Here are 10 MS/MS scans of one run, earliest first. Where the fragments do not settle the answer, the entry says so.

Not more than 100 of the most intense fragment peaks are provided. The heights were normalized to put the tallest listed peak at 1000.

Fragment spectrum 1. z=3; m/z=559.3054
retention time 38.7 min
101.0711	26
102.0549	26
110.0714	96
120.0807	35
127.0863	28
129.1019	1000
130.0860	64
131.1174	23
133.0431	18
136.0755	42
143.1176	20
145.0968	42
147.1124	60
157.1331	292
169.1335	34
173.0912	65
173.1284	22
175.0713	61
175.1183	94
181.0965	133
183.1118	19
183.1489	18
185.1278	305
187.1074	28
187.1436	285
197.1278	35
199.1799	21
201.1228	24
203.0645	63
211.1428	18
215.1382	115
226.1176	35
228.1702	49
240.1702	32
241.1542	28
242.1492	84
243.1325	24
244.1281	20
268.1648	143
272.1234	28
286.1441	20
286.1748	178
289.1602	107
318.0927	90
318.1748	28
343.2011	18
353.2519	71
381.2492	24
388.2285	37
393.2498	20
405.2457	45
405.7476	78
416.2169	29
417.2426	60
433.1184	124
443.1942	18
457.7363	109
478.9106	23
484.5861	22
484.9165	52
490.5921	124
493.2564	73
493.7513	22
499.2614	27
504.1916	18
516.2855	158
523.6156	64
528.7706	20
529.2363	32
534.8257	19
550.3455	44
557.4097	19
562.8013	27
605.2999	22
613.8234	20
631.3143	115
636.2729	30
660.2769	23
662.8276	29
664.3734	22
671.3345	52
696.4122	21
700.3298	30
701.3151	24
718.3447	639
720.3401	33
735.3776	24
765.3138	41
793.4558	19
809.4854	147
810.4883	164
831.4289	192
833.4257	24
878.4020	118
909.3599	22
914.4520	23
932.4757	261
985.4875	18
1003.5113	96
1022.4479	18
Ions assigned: imm(Q) = 101.0711, a1+ = 102.0549, y1+ = 175.1183, a2+ = 215.1382, b2+ = 243.1325, int. LAT-H2O = 268.1648, int. LAT = 286.1748, y2+ = 289.1602, y3+ = 388.2285, y7++ = 416.2169, y8-H2O++ = 457.7363, y9-H2O++ = 493.2564, y9-NH3++ = 493.7513, y4-NH3+ = 499.2614, y4+ = 516.2855, y5+ = 631.3143, y6-H2O+ = 700.3298, y6-NH3+ = 701.3151, y6+ = 718.3447, y7+ = 831.4289, y8+ = 932.4757, y9+ = 1003.5113
Peptide: ELEGKLATLSDQVNR at M+3 - high
Intensity explained: 33%
Backbone bonds with an ion: 10 of 14
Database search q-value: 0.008
Protein match: Unconventional myosin-XVIIIa (MYO18A, Q92614)
Protein positions: 1631-1645

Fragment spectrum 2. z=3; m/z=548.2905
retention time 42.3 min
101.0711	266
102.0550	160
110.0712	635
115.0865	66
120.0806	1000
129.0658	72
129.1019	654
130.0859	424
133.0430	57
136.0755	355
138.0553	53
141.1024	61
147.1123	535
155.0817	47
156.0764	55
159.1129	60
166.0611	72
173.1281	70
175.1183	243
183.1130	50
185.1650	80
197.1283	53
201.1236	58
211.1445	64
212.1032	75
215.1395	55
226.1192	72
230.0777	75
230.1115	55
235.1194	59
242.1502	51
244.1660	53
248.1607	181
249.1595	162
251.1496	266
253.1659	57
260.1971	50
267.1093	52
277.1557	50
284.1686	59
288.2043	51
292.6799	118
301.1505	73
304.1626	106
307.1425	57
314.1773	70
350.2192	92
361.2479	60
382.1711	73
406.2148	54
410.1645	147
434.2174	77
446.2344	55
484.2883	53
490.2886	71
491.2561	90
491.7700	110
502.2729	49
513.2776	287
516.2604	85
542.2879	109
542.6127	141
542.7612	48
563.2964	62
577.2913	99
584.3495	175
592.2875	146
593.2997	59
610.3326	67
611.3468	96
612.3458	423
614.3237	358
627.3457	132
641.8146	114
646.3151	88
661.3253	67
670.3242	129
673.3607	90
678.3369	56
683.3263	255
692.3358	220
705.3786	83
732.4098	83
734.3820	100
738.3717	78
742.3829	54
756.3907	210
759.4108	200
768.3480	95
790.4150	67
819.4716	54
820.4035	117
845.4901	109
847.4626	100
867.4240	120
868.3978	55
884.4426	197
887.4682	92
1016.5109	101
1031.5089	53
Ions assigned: imm(Q) = 101.0711, imm(E) = 102.0550, imm(H) = 110.0712, imm(F) = 120.0806, y1-H2O+ = 129.1019, y1-NH3+ = 130.0859, y1+ = 147.1123, int. TL-H2O = 197.1283, int. TL = 215.1395, b2-NH3+ = 253.1659, y2+ = 260.1971, int. EH = 267.1093, y5++ = 314.1773, y3+ = 361.2479, y7-NH3++ = 434.2174, y4+ = 490.2886, b4+ = 513.2776, y8++ = 516.2604, prec-H2O+++ = 542.2879, prec-NH3+++ = 542.6127, b9++ = 577.2913, a5+ = 584.3495, b5+ = 612.3458, y5+ = 627.3457, b10++ = 641.8146, y11-H2O++ = 678.3369, b11-H2O++ = 683.3263, b11++ = 692.3358, y6-H2O+ = 738.3717, b6-NH3+ = 742.3829, y6+ = 756.3907, b6+ = 759.4108, y7-NH3+ = 867.4240, y7+ = 884.4426, b7+ = 887.4682, b8+ = 1016.5109, y8+ = 1031.5089
Peptide: LRENVFQEHQ(deam)TLK - high
Intensity explained: 56%
Backbone bonds with an ion: 9 of 12
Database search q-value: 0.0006
Protein match: Src substrate cortactin (CTTN, Q14247)
Protein positions: 58-70

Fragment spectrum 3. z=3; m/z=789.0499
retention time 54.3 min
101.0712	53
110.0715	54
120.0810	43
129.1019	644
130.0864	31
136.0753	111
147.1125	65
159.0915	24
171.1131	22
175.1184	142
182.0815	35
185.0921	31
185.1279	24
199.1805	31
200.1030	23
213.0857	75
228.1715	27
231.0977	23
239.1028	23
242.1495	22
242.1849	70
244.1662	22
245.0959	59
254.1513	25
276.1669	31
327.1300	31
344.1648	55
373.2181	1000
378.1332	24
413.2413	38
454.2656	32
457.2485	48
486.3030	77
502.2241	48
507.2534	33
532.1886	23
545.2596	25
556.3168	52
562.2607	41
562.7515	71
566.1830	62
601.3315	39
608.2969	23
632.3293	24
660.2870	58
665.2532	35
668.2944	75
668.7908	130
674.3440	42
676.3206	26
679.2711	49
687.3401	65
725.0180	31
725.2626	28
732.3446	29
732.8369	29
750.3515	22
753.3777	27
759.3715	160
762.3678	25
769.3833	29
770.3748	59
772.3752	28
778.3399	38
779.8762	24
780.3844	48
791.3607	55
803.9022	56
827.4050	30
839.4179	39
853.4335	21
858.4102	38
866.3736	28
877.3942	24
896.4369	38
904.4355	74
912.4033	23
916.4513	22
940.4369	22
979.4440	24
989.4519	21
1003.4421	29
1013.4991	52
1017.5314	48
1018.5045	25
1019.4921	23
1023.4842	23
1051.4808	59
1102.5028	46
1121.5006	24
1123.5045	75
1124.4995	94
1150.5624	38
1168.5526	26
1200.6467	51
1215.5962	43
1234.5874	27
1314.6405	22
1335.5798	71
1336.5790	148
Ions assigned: y1+ = 175.1184, b2+ = 228.1715, y2+ = 276.1669, int. VPM(ox) = 344.1648, y3+ = 373.2181, int. PM(ox)VL = 457.2485, y4+ = 486.3030, b9++ = 502.2241, b5+ = 545.2596, int. PM(ox)VLV = 556.3168, y5+ = 601.3315, b11++ = 608.2969, y11++ = 632.3293, b6+ = 660.2870, y14++ = 803.9022, y15++ = 853.4335, b17++ = 940.4369, b9+ = 1003.4421, y9+ = 1051.4808, b10+ = 1102.5028, y10+ = 1150.5624, b11+ = 1215.5962, b12+ = 1314.6405
Peptide: VKDSDDVPM(ox)VLVGNKC(triox)DLPTR - fairly high
Intensity explained: 33%
Backbone bonds with an ion: 13 of 20
Protein match: GTPase NRas (NRAS, P01111)
Protein positions: 103-123

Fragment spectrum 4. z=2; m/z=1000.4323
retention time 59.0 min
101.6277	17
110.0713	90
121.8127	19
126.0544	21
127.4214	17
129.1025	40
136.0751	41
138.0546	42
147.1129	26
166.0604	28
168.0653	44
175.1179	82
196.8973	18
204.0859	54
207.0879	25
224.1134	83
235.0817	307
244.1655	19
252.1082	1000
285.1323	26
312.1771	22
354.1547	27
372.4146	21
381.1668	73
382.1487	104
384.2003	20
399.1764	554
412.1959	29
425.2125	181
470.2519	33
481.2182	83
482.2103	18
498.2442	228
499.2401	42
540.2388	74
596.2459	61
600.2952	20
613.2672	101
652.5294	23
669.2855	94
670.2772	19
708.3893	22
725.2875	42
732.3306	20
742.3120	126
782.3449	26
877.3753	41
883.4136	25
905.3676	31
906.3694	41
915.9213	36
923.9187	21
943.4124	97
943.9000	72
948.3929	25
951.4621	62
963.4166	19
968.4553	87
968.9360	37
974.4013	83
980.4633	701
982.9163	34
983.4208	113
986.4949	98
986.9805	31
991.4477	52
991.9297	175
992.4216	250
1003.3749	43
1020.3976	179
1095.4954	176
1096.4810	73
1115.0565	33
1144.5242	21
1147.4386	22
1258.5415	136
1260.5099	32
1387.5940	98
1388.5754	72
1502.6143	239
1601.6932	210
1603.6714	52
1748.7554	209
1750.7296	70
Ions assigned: imm(H) = 110.0713, imm(Y) = 136.0751, y1+ = 175.1179, a2+ = 224.1134, b2-NH3+ = 235.0817, b2+ = 252.1082, int. HF = 285.1323, b3-H2O+ = 381.1668, b3-NH3+ = 382.1487, int. HFV = 384.2003, b3+ = 399.1764, y3+ = 425.2125, a4+ = 470.2519, b4-NH3+ = 481.2182, b4+ = 498.2442, y4+ = 540.2388, b5-NH3+ = 596.2459, b5+ = 613.2672, y5+ = 669.2855, b6-NH3+ = 725.2875, b6+ = 742.3120, a7+ = 877.3753, y7+ = 883.4136, b7+ = 905.3676, y15++ = 943.4124, y8+ = 980.4633, prec-NH3++ = 991.9297, b8-NH3+ = 1003.3749, b8+ = 1020.3976, y9+ = 1095.4954, y10+ = 1258.5415, y11+ = 1387.5940, y12+ = 1502.6143, y13+ = 1601.6932, y14+ = 1748.7554
Peptide: NHFVDEYDPTIEDSYR - high
Intensity explained: 73%
Backbone bonds with an ion: 13 of 15
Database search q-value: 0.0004
Peptide ends: one end was not made by the enzyme

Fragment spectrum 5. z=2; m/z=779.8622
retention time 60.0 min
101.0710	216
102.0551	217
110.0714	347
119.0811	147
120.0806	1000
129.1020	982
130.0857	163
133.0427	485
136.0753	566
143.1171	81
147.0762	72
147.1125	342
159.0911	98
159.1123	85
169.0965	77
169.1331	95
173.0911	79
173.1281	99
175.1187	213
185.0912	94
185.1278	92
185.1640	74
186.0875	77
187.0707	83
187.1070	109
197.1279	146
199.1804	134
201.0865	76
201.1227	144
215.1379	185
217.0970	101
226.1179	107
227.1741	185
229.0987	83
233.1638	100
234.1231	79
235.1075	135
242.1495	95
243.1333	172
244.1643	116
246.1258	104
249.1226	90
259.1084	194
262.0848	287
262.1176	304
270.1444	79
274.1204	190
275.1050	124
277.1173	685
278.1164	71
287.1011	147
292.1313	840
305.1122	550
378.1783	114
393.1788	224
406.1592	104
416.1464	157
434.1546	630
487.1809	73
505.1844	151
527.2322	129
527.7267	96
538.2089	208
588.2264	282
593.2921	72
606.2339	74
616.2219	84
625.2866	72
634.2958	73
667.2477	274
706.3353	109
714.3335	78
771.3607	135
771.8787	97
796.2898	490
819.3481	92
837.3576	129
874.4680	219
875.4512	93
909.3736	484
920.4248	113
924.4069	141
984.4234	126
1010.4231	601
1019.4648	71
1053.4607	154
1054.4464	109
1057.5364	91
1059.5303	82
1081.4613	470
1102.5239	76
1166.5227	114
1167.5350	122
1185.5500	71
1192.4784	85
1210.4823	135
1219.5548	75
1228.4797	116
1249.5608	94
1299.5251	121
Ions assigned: imm(E) = 102.0551, imm(F) = 120.0806, imm(C(cam)) = 133.0427, b2-H2O+ = 217.0970, b2+ = 235.1075, y2-H2O+ = 274.1204, y2+ = 292.1313, y3+ = 393.1788, b9++ = 527.2322, b11-H2O++ = 625.2866, b11++ = 634.2958, b6+ = 706.3353, b8+ = 924.4069, b9+ = 1053.4607, b10+ = 1166.5227, b10+ isotope = 1167.5350, b11-H2O+ = 1249.5608
Peptide: FSKVEDM(ox)AELTC(cam)L - medium

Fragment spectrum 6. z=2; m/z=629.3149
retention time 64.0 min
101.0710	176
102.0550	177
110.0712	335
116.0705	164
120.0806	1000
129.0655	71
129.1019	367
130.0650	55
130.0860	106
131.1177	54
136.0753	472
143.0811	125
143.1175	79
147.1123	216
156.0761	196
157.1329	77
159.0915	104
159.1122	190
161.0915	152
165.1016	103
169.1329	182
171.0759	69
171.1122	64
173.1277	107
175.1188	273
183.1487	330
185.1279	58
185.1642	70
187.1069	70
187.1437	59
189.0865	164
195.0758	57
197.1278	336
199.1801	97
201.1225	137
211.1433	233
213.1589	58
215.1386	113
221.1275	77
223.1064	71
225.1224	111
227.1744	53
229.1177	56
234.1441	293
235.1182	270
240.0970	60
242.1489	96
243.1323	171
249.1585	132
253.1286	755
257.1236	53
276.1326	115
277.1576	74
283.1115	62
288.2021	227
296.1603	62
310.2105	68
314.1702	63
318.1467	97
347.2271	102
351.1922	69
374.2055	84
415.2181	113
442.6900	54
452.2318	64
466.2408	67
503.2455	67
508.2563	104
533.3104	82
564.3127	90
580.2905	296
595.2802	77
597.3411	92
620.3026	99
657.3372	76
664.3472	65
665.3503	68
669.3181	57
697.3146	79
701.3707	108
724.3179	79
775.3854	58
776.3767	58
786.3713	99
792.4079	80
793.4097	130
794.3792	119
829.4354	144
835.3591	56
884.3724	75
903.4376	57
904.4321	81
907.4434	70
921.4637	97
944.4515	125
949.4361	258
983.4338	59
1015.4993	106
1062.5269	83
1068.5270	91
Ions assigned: imm(E) = 102.0550, imm(H) = 110.0712, imm(F) = 120.0806, y1+ = 175.1188, a2+ = 215.1386, b2-H2O+ = 225.1224, b2+ = 243.1323, y2+ = 288.2021, b3-H2O+ = 296.1603, b3+ = 314.1702, y5++ = 351.1922, y7++ = 415.2181, y9++ = 508.2563, y4+ = 564.3127, prec-H2O++ = 620.3026, y5+ = 701.3707, y7+ = 829.4354, y8+ = 944.4515, y9+ = 1015.4993
Peptide: (fo)-ITADGAHFELR - medium / IT(fo)ADGAHFELR - very low
The doubt is over which residue is modified.
Protein match: Calcium homeostasis endoplasmic reticulum protein (CHERP, Q8IWX8)
Protein positions: 201-211

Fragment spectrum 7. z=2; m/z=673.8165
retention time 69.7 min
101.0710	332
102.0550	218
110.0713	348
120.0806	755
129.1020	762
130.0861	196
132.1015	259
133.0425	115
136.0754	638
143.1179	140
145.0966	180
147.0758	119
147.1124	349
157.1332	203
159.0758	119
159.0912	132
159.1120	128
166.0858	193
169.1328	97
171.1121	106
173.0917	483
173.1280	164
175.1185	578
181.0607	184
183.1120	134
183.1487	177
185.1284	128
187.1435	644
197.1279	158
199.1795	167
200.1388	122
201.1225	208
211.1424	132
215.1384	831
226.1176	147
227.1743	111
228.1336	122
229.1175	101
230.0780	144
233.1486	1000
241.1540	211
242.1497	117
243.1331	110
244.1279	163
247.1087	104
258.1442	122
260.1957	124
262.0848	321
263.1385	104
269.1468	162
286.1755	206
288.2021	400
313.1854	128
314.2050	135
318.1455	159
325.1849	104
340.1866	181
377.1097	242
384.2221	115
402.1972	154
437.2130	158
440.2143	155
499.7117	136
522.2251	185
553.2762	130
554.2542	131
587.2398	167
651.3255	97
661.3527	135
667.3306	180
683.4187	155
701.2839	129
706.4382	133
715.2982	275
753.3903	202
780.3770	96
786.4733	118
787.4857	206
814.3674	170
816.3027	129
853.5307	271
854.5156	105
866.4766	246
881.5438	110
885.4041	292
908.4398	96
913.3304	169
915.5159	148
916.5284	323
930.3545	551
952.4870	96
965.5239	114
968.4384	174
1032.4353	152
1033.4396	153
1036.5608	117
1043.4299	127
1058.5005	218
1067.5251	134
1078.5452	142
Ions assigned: y1+ = 132.1015, y2-H2O+ = 215.1384, y2+ = 233.1486, b2+ = 262.0848, y3-H2O+ = 286.1755, b3+ = 377.1097, b5+ = 587.2398, b6+ = 701.2839, b7+ = 816.3027, b8-NH3+ = 913.3304, b8+ = 930.3545, y9-H2O+ = 952.4870, b9+ = 1043.4299, y10-H2O+ = 1067.5251
Peptide: NM(ox)DPLNDNIATL - high
Intensity explained: 20%
Backbone bonds with an ion: 9 of 11
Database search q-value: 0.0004
Protein match: Myosin-9 (MYH9, P35579)
Protein positions: 588-599
Peptide ends: one end was not made by the enzyme

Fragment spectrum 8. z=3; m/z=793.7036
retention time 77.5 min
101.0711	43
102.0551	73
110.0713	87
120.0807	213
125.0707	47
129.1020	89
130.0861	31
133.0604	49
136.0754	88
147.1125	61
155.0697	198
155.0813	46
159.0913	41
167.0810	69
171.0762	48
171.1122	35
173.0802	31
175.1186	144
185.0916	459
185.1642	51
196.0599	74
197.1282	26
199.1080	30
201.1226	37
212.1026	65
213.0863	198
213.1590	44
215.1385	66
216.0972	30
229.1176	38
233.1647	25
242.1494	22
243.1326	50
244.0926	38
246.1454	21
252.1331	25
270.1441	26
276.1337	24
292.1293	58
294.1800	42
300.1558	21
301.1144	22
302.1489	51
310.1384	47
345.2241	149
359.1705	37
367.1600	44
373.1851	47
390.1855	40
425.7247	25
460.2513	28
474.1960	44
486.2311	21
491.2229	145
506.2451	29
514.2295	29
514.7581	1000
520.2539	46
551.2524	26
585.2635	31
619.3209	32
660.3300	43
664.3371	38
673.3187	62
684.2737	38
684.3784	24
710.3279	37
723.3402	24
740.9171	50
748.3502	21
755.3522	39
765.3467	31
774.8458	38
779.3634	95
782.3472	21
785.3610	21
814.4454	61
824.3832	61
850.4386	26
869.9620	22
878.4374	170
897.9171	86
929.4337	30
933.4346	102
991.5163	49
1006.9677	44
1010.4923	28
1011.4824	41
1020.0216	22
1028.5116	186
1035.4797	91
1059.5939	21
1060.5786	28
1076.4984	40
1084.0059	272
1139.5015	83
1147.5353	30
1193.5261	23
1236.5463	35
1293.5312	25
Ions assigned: imm(E) = 102.0551, imm(F) = 120.0807, int. PG = 155.0813, int. AV = 171.1122, y1+ = 175.1186, a2+ = 185.0916, b2-NH3+ = 196.0599, int. VE-CO = 201.1226, b2+ = 213.0863, int. VE = 229.1176, int. PPG = 252.1331, int. GFA = 276.1337, b3-H2O+ = 292.1293, int. PGF = 302.1489, b3+ = 310.1384, y3+ = 345.2241, b4+ = 367.1600, int. PGFA = 373.1851, y4+ = 460.2513, a5+ = 486.2311, y9-NH3++ = 506.2451, b5+ = 514.2295, y9++ = 514.7581, int. PGFAF = 520.2539, b6+ = 585.2635, int. PGFAFV = 619.3209, y6+ = 660.3300, y12++ = 710.3279, y20+++ = 755.3522, y13++ = 774.8458, y14++ = 824.3832, y15++ = 897.9171, y16++ = 933.4346, y17++ = 1006.9677, y9-H2O+ = 1010.4923, y9-NH3+ = 1011.4824, y9+ = 1028.5116, y18++ = 1035.4797, y19++ = 1084.0059, b11+ = 1236.5463
Peptide: N(deam)PPGFAFVEFEDPRDAEDAVR - fairly high
Intensity explained: 59%
Backbone bonds with an ion: 15 of 20
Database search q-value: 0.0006
Protein match: Serine/arginine-rich splicing factor 7 (SRSF7, Q16629)
Protein positions: 45-65

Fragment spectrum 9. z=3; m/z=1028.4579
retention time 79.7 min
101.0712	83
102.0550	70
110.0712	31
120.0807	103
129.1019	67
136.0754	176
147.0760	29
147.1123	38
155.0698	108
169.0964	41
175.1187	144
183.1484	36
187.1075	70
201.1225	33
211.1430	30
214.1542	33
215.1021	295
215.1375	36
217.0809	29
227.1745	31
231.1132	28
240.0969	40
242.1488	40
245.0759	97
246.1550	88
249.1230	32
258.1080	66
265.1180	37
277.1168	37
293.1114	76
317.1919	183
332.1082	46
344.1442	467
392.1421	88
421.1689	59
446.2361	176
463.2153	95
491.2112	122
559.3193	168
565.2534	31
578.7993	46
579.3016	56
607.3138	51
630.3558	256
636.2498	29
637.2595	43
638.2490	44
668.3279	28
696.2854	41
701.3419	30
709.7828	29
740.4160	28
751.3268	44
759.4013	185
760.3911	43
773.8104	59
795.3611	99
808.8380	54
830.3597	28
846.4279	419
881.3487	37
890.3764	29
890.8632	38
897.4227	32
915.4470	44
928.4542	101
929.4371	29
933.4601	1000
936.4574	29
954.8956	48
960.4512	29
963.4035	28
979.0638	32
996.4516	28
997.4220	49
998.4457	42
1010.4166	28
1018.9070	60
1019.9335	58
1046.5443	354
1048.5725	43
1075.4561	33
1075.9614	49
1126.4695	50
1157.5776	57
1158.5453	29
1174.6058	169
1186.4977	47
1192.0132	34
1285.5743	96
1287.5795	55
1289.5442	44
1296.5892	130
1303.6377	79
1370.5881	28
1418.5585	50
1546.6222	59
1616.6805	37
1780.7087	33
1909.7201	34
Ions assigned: imm(Q) = 101.0712, imm(E) = 102.0550, imm(H) = 110.0712, imm(F) = 120.0807, imm(Y) = 136.0754, y1+ = 175.1187, int. PL-CO = 183.1484, a2+ = 187.1075, int. LS = 201.1225, int. PL = 211.1430, int. QL-CO = 214.1542, b2+ = 215.1021, int. SE = 217.0809, int. EQ-H2O = 240.0969, int. QL = 242.1488, int. DE = 245.0759, y2+ = 246.1550, int. EF-CO = 249.1230, int. EQ = 258.1080, int. EY-CO = 265.1180, int. EF = 277.1168, int. EY = 293.1114, y3+ = 317.1919, int. SDE = 332.1082, b3+ = 344.1442, int. DEF = 392.1421, int. YEQ = 421.1689, y4+ = 446.2361, a4+ = 463.2153, b4+ = 491.2112, y5+ = 559.3193, int. PLC(cam)GH = 565.2534, y11-H2O++ = 578.7993, y11-H2O++ isotope = 579.3016, y6+ = 630.3558, b6+ = 701.3419, y7+ = 759.4013, b14++ = 808.8380, y8+ = 846.4279, b15++ = 890.3764, y9-H2O+ = 915.4470, y9+ = 933.4601, b16++ = 954.8956, b17-NH3++ = 1010.4166, b17++ = 1018.9070, y10+ = 1046.5443, b18++ = 1075.4561, b18++ isotope = 1075.9614, y11-NH3+ = 1157.5776, y11+ = 1174.6058, b10+ = 1186.4977, b11+ = 1285.5743, y23-H2O++ = 1287.5795, y23++ = 1296.5892, y12+ = 1303.6377, b14+ = 1616.6805
Peptide: VDEFPLC(cam)GHMVSDEYEQLSSEALEAAR at M+1 - fairly high
Intensity explained: 77%
Backbone bonds with an ion: 19 of 26
Protein match: Large ribosomal subunit protein uL16 (RPL10, P27635)
Protein positions: 43-69

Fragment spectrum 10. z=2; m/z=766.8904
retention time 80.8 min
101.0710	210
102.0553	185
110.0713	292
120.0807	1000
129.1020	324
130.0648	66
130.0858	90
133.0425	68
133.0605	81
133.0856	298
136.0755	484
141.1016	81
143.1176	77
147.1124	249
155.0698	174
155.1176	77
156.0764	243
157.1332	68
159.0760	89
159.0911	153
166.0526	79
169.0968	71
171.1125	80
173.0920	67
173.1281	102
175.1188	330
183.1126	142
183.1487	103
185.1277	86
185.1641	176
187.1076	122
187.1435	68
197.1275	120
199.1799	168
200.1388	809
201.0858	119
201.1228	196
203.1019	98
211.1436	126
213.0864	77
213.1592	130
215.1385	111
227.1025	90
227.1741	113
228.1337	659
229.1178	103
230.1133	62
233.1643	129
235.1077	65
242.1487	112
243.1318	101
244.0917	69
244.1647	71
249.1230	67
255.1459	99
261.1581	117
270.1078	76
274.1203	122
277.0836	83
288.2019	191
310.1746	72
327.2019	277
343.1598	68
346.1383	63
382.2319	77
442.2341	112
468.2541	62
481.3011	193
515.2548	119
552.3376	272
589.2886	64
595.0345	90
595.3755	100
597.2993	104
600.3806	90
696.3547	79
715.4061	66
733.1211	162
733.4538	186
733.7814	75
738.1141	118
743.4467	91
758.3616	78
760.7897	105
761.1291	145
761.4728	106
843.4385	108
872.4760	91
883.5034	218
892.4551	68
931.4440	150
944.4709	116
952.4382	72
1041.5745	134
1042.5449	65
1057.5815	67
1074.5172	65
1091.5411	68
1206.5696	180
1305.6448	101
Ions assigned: imm(E) = 102.0553, imm(H) = 110.0713, imm(F) = 120.0807, y1+ = 156.0764, a2+ = 200.1388, b2+ = 228.1337, y2+ = 255.1459, b3-NH3+ = 310.1746, b3+ = 327.2019, int. VEN = 343.1598, b4+ = 442.2341, y4+ = 468.2541, b5+ = 589.2886, y5+ = 597.2993, y6+ = 696.3547, y7+ = 843.4385, y8+ = 944.4709, y9-NH3+ = 1074.5172, y9+ = 1091.5411, y10+ = 1206.5696, y11+ = 1305.6448
Peptide: NLVDFTFVENVVH - high
Intensity explained: 33%
Backbone bonds with an ion: 10 of 12
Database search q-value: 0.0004
Protein match: Sterol-4-alpha-carboxylate 3-dehydrogenase, decarboxylating (NSDHL, Q15738)
Protein positions: 233-245
Peptide ends: one end was not made by the enzyme

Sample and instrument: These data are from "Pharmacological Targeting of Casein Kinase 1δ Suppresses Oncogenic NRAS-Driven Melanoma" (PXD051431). organism=Homo sapiens. Sample conditions: material: cells; treatment: bait: FLAG-S-USP46; extract: tandem affinity purification (anti-FLAG then S-protein). Cleavage enzyme: trypsin. Instrument and fragmentation method: Q Exactive, HCD.